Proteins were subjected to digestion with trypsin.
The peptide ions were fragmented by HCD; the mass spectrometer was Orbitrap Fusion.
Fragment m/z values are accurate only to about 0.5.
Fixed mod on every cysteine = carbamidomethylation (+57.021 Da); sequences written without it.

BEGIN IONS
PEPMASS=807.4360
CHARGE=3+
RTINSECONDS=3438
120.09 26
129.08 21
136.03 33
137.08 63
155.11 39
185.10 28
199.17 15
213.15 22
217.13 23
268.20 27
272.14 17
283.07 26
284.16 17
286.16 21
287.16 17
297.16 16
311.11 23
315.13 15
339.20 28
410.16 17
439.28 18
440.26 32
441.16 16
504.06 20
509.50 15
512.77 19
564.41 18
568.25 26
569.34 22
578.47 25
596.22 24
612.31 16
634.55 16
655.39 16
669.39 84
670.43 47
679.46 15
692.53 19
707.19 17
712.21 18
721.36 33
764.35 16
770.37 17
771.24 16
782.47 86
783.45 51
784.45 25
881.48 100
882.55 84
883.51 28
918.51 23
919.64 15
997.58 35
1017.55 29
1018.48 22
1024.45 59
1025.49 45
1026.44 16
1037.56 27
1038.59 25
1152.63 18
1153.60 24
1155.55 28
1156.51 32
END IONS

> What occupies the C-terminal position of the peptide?
Lysine, symbol K.

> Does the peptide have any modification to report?
Affirmative: a heavy SILAC label on K1 and a heavy SILAC label on K23.

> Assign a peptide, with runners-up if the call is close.
K[+8.0142]VGGTIDDTEMIDGVVLTQTAIK[+8.0142] - very strong

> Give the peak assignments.
137.08 (y1-18), 155.11 (y1), 268.20 (y2), 339.20 (y3), 440.26 (y4), 512.77 (b10^2), 564.41 (b6), 568.25 (y5), 578.47 (b11^2), 669.39 (y6), 670.43 (y6 13C), 679.46 (b7), 692.53 (b13^2), 770.37 (b15^2), 782.47 (y7), 783.45 (y7 13C), 881.48 (y8), 1024.45 (b10), 1025.49 (b10 13C), 1037.56 (y10), 1152.63 (y11), 1155.55 (b11)